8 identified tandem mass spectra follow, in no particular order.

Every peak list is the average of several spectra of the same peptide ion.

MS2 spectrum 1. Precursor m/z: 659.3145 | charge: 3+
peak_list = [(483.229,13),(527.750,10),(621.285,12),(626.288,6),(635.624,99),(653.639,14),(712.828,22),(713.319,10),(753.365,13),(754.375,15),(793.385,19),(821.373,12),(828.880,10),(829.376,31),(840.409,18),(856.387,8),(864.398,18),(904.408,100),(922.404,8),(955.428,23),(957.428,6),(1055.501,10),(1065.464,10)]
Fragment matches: 483.229 y4, 753.365 y7 +GGR, 840.409 y8 +S, 955.428 y9 +D, 527.750 y10^2 +V, 712.828 y14^2, 904.408 y18^2, 635.624 y19^3 +P, 793.385 b9, 922.404 b10 +E, 864.398 b18^2, 621.285 b7-H2O, 653.639 p-NH3^3, 713.319 y14^2 13C
Call: APPATNSPGEVDSGGRPHVM, probability 90%
PTMs: none

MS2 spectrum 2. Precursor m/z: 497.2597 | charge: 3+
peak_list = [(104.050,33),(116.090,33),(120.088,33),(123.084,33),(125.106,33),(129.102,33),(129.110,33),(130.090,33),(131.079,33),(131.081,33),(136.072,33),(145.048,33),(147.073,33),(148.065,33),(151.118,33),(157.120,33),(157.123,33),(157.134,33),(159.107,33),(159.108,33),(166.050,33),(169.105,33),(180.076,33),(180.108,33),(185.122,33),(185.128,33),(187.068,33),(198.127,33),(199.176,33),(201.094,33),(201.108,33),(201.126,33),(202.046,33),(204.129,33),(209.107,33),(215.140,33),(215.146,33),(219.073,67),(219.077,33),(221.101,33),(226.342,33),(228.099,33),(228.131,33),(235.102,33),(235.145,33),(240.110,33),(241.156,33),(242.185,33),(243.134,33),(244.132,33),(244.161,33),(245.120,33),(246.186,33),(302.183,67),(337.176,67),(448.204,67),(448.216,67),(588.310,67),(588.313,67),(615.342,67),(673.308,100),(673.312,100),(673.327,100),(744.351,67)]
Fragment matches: 448.216 y4, 673.327 y6 +PQ, 337.176 y6^2, 744.351 y7 +A, 185.128 b2 +AL, 157.134 a2
Call: ALEYVGLAPQGSER, probability 90%
PTMs: none

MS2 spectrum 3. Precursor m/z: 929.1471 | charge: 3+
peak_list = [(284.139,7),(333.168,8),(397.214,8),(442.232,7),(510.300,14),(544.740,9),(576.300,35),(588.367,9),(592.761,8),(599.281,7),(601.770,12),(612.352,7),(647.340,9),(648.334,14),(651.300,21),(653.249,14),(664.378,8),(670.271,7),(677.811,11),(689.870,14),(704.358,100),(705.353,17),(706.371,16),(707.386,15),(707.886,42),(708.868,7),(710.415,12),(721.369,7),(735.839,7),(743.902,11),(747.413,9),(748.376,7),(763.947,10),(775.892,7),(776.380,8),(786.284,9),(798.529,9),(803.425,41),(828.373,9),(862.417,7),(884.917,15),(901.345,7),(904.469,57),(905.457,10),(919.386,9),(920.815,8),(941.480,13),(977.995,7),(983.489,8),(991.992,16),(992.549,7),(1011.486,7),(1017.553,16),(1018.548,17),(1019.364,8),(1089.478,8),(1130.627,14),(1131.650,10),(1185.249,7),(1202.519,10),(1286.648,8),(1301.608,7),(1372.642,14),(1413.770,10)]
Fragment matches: 576.300 y5, 647.340 y6 +A, 704.358 y7 +G, 803.425 y8 +V, 904.469 y9 +T, 1017.553 y10 +L, 1130.627 y11 +I, 1413.770 y13 +PW, 707.386 y13^2, 905.457 y27^3, 670.271 b8, 1202.519 b13, 1301.608 b14 +V, 1372.642 b15 +A, 653.249 b8-NH3, 901.345 b10-NH3, 284.139 int(PW), 397.214 int(PWI), 510.300 int(PWIL), 710.415 int(PWILTV), 705.353 y7 13C, 1018.548 y10 13C, 1131.650 y11 13C
Call: AGNSGPGEFTAVNVAPWILTVGASTVNR, probability 90%
PTMs: none

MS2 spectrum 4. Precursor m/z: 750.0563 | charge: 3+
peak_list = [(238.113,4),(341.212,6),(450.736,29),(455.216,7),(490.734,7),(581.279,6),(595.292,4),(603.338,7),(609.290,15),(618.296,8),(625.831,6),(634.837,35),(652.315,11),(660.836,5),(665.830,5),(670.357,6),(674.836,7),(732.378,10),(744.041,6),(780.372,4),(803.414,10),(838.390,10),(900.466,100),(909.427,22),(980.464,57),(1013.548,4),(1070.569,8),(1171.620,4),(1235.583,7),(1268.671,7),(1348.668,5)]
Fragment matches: 603.338 y5, 732.378 y6 +E, 803.414 y7 +A, 900.466 y8 +P, 450.736 y8^2, 1013.548 y9 +L, 1070.569 y10 +G, 1171.620 y11 +T, 1268.671 y12 +P, 634.837 y12^2, 670.357 y13^2 +A, 581.279 b5, 652.315 b6 +A, 838.390 b7 +W, 909.427 b8 +A, 455.216 b8^2, 980.464 b9 +A, 490.734 b9^2, 1235.583 b12 +PTG, 618.296 b12^2, 1348.668 b13 +L, 674.836 b13^2, 625.831 y12-H2O^2, 609.290 b12-H2O^2, 665.830 b13-H2O^2, 744.041 p-H2O^3
Call: C(cam)VLHAAWAAPTGLPAETLVDR, probability 99%
PTMs: carbamidomethylation on C1

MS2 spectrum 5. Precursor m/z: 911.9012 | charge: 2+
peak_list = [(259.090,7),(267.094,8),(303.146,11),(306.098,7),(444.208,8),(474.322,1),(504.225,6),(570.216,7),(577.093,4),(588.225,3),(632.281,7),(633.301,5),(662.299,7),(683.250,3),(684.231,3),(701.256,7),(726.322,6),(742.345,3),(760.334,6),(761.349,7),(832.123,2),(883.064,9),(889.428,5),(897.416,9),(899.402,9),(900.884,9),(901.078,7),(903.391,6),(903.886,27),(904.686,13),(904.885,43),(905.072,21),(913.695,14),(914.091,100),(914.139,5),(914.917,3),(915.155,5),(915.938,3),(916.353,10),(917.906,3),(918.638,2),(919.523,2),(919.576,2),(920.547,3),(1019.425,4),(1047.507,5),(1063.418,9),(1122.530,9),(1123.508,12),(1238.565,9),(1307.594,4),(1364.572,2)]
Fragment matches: 504.225 y4, 632.281 y5 +Q, 760.334 y6 +Q, 897.416 y7 +H, 1122.530 y9 +PQ, 662.299 y11^2 +SN, 726.322 y12^2 +Q, 701.256 b6, 1063.418 b9 +PQH, 742.345 y6-H2O, 570.216 b5-NH3, 683.250 b6-H2O, 684.231 b6-NH3, 903.391 p-NH3^2
Call: (ac)-AEEQSNPQHQQAEER, probability 99%
PTMs: acetylation on the N-terminus

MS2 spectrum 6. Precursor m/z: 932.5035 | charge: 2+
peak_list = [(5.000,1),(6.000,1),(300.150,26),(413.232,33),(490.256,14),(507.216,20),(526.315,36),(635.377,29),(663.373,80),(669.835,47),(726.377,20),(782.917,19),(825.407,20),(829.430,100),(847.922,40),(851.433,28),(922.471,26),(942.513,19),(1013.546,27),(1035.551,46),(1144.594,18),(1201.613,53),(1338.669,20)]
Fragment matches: 490.256 y4, 829.430 y7 +PIE, 942.513 y8 +I, 1013.546 y9 +A, 1144.594 y10 +M, 1201.613 y11 +G, 1338.669 y12 +H, 669.835 y12^2, 726.377 y13^2 +L, 782.917 y14^2 +I, 300.150 b3 +AVE, 413.232 b4 +I, 526.315 b5 +L, 663.373 b6 +H, 851.433 b8 +GM, 922.471 b9 +A, 1035.551 b10 +I, 635.377 a6
Call: AVEILHGMAIPIELSDR, probability 99%
PTMs: none

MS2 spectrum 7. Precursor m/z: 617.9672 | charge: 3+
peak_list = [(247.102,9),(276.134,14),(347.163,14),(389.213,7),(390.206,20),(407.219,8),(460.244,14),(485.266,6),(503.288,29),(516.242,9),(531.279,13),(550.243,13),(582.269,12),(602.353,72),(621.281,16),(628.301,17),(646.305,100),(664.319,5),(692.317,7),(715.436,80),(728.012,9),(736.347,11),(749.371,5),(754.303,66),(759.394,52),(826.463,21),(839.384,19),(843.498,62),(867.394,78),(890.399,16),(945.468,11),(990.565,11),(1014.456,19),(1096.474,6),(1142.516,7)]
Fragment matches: 347.163 y3 +N(deam)GR, 460.244 y4 +L, 531.279 y5 +A, 646.305 y6 +D, 759.394 y7 +I, 945.468 y8 +W, 550.243 b5, 621.281 b6 +A, 692.317 b7 +A, 628.301 y6-H2O, 664.319 a7, 516.242 int(TWID)
Call: ASLYDAANTWIDALN(deam)GR, probability 99%
PTMs: deamidation on N15

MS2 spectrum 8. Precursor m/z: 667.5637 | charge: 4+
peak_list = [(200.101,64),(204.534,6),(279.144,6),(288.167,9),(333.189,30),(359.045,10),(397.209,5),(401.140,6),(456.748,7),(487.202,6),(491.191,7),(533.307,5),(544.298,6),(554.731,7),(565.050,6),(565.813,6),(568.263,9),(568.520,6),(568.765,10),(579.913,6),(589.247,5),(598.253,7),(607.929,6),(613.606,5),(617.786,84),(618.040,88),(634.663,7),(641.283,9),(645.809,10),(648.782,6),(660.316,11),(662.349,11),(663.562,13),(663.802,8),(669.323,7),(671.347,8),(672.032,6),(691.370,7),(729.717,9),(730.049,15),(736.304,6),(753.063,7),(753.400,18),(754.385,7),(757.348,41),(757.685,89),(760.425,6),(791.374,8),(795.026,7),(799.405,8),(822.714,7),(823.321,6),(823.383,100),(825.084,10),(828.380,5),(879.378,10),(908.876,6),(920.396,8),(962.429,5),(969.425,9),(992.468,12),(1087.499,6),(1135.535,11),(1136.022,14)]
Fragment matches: 333.189 y2 +WK, 533.307 y4 +TV, 662.349 y5 +E, 799.405 y6 +H, 456.748 y7^2 +I, 757.348 y12^2, 1135.535 y18^2, 823.383 y20^3 +PT, 617.786 y20^4, 200.101 b2 +AQ, 279.144 b3-H2O, 568.765 b10-H2O^2, 618.040 y20^4 13C, 1136.022 y18^2 13C
Call: AQPTPQDEMRYGMSYIHETVWK, probability 90%
PTMs: none

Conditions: The biological source of the sample is Zea mays. Fragment ions were generated by CID.